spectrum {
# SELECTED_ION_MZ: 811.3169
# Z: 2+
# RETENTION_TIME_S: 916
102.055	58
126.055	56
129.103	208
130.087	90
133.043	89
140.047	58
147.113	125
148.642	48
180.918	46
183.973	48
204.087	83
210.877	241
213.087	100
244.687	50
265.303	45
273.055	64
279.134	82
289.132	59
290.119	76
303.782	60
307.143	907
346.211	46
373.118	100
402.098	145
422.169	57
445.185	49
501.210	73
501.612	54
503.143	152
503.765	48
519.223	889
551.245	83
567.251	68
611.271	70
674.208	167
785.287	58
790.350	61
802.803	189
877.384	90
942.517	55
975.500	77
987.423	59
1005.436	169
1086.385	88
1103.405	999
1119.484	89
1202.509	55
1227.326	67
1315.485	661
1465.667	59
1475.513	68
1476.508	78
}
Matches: {"C(pyrocam)EETNGASRDPDC(cam)K": 0.75, "something unlisted": 0.25}
Explained peaks:
1103.41	b10+
307.14	y2+
519.22	y4+
1315.49	b12+
129.10	y1-H2O+
802.80	parent-NH3++
1005.44	y9+
674.21	b6+
503.14	b4+
402.10	b3+
147.11	y1+
213.09	int. DP
373.12	int. PDC(cam)
130.09	y1-NH3+
877.38	y7+
133.04	imm C(cam)
1119.48	y10+
1086.39	b10-NH3+
551.25	y10-H2O++
1476.51	b13+ isotope
290.12	y2-NH3+
501.21	y4-H2O+
1475.51	b13+
273.06	b2+
790.35	y6+
289.13	y2-H2O+
987.42	y9-H2O+
102.06	imm E
422.17	y3+
1202.51	y11-H2O+

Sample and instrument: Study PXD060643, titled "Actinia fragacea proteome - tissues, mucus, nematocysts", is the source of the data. The sample was sourced from Actinia fragacea. Proteolysis: trypsin. The peptide ions were fragmented by HCD; the mass spectrometer was Q Exactive HF.